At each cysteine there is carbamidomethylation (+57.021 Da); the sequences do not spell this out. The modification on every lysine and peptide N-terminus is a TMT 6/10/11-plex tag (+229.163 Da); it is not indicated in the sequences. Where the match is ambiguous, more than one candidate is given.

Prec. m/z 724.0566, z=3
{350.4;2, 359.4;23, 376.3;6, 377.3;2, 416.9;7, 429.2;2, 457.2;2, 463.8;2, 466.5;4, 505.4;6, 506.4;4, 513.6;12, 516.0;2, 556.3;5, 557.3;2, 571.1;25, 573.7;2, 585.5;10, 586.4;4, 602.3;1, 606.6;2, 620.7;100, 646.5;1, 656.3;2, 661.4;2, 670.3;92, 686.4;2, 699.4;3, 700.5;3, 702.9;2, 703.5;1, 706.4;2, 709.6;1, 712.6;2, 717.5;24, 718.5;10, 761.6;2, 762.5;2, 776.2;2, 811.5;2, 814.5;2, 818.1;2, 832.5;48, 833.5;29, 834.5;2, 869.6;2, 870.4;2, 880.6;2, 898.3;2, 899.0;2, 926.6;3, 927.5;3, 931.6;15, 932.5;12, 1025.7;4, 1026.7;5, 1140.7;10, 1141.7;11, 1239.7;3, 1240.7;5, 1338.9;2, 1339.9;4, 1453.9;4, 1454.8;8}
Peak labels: y1+ +K = 376.3, y2+ +E = 505.4, y4+ +PD = 717.5, y5+ +D = 832.5, y5++ = 416.9, y6+ +V = 931.6, y6++ = 466.5, y8++ +DV = 573.7, b3+ +LLE = 585.5, b5+ +PE = 811.5, b6+ +D = 926.6, b7+ +V = 1025.7, b7++ = 513.6, b8+ +D = 1140.7, b8++ = 571.1, b9+ +V = 1239.7, b9++ = 620.7, b10+ +V = 1338.9, b10++ = 670.3, b11+ +D = 1453.9, b12++ +P = 776.2, y4-H2O+ = 699.4, y4-NH3+ = 700.5, y5-H2O+ = 814.5, y4++ or y1-NH3+ = 359.4, y1+ isotope = 377.3, b3+ isotope = 586.4, y4+ isotope = 718.5
Possible peptides: {"LLEPEDVDVVDPDEK": 0.99}
Mods: only the fixed ones; Explained intensity: 77%; Backbone bonds with an ion: 11 of 14; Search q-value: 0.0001; Source protein: Nesprin-2 (SYNE2, Q8WXH0); Neutral mass: 2169.148 Da

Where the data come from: The sample was obtained from Homo sapiens. Conditions of this sample: run type: fraction series; strain: Jurkat; material: cells; health: T-cell acute lymphoblastic leukemia cell line; time: 4 hours; tmt channels: vehicle (DMSO) x3, ALV1 1 µM, ALV2 1 µM; fraction: 14. The sample was digested using trypsin. Fragmentation: CID; instrument: Orbitrap Fusion Lumos. Fragment tolerance: 0.5 m/z.